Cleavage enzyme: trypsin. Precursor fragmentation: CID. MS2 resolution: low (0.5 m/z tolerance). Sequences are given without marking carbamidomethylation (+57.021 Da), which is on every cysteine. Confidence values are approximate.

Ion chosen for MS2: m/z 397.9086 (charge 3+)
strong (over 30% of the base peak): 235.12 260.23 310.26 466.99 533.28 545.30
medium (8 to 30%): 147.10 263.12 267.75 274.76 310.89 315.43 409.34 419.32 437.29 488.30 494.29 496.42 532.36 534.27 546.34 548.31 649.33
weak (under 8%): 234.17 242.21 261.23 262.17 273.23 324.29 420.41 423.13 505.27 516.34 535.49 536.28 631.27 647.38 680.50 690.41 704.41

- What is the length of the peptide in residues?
  Peptide length = 11 residues.

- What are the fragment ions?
  545.30 [y5] | 310.26 [a3] | 466.99 [b9²⁺] | 260.23 [y2] | 546.34 [y5 13C] | 496.42 [y9²⁺] | 315.43 [b6-H2O²⁺] | 267.75 [b5²⁺] | 147.10 [y1] | 437.29 [b4] | 488.30 [y4] | 409.34 [b8²⁺] | 647.38 [b6] | 704.41 [b7] | 273.23 [y5²⁺] | 324.29 [b6²⁺] | 242.21 [y2-H2O] | 516.34 [b5-H2O]

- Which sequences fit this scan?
  TVHVPLGLDLK (very high)

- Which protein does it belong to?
  Esterase (B9G79_09490, A0A1Z3N8I4, Bdellovibrio bacteriovorus), residues 104 to 114.

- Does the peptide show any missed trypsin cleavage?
  There are none.